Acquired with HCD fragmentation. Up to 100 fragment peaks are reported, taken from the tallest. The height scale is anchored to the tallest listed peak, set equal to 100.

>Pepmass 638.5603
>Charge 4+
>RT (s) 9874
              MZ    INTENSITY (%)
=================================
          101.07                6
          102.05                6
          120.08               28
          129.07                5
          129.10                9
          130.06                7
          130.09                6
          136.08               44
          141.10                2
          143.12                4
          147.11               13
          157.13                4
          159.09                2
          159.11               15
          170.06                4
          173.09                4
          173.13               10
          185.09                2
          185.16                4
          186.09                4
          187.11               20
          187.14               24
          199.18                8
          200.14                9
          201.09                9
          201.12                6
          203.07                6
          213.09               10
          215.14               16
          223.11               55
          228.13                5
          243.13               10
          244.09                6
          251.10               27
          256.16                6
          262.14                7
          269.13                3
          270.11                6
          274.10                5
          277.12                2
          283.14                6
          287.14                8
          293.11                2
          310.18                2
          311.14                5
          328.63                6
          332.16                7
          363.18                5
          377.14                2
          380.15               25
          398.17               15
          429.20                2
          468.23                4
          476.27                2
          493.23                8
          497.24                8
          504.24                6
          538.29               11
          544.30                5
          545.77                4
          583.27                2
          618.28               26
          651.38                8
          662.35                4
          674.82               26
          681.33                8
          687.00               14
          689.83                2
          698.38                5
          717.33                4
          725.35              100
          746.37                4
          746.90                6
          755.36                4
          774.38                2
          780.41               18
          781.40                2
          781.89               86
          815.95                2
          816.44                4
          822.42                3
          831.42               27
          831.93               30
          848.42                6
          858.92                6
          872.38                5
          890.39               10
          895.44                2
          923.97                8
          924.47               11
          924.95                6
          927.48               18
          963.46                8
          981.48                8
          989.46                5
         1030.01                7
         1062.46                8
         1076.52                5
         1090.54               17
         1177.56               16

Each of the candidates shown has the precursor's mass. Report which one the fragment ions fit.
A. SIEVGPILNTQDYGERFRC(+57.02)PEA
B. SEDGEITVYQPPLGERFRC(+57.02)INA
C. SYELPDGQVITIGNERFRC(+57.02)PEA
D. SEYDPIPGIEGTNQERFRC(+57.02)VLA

Answer: C

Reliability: firm, 99%
Assignments:
| m/z | ion |
|---|---|
| 101.07 | Imm-Q |
| 102.05 | Imm-E |
| 120.08 | Imm-F |
| 136.08 | Imm-Y |
| 185.09 | PD-CO internal |
| 186.09 | GQ internal |
| 187.14 | IT-CO internal |
| 200.14 | QV-CO internal |
| 201.09 | y2-H2O |
| 213.09 | PD internal |
| 215.14 | IT internal |
| 223.11 | a2 |
| 228.13 | QV internal |
| 243.13 | EL internal |
| 244.09 | NE internal |
| 251.10 | b2 |
| 270.11 | PDG internal |
| 293.11 | YE internal |
| 380.15 | b3 |
| 398.17 | PDGQ internal |
| 468.23 | y7(2+) |
| 493.23 | b4 |
| 497.24 | PDGQV internal |
| 618.28 | y10(2+) |
| 674.82 | y11(2+) |
| 687.00 | y18(3+) |
| 725.35 | y12(2+) |
| 781.89 | y13(2+) |
| 822.42 | y14-H2O(2+) |
| 831.42 | y14(2+) |
| 831.93 | y14(2+) iso1 |
| 872.38 | b8-H2O |
| 890.39 | b8 |
| 895.44 | y15(2+) |
| 923.97 | y16(2+) |
| 924.47 | y16(2+) iso1 |
| 981.48 | y17(2+) |
| 989.46 | b9 |
| 1030.01 | y18(2+) |